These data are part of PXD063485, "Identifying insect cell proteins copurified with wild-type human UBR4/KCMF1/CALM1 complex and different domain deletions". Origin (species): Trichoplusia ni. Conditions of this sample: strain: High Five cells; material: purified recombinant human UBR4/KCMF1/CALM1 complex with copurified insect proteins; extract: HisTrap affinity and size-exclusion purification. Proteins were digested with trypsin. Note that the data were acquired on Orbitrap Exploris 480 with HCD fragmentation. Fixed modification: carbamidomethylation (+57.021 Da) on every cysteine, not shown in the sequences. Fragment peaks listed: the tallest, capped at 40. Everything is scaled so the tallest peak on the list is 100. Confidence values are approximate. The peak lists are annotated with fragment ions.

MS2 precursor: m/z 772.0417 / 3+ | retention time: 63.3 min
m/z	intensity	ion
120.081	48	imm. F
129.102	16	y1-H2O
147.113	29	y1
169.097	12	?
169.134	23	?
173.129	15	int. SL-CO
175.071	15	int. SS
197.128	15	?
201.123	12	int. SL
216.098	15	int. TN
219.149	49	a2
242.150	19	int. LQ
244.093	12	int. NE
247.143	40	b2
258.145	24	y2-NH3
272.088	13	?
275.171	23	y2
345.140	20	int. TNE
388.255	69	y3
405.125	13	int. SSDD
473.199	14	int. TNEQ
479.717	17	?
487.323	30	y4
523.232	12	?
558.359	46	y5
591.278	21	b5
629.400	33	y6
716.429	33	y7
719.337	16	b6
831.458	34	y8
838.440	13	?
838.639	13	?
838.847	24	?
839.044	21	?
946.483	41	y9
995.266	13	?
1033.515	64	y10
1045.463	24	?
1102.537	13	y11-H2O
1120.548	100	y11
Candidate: VFTNEQSTSSLSSDDSAAVLQK
Match probability: 99%
Could also be: none in contention
Monoisotopic mass: 2313.0972 Da | Precursor mass error: +2.6 ppm | Cleavages seen: 14 of 21 | Precursor neutral mass: 2313.103 Da